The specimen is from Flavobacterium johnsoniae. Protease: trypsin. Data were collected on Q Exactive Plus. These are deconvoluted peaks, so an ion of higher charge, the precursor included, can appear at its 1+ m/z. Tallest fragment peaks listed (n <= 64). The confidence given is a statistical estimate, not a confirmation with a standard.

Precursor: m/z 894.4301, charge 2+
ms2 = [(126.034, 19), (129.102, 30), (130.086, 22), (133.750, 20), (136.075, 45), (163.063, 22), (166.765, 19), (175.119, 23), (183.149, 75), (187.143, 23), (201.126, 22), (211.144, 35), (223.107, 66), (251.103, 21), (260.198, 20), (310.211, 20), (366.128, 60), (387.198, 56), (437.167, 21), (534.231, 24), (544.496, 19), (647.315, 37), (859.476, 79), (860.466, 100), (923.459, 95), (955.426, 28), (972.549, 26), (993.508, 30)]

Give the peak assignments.
- 175.119: y1 +R
- 387.198: y3 +PD
- 534.231: y4 +M[+15.9949]
- 647.315: y5 +I
- 923.459: y7 +YL
- 251.103: b2 +SY
- 366.128: b3 +D
- 437.167: b4 +A
- 972.549: y8-CH4SO
- 223.107: a2
- 136.075: imm Y

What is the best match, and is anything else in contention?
{"SYDASDLIYLIM[+15.9949]PDR": "99%"}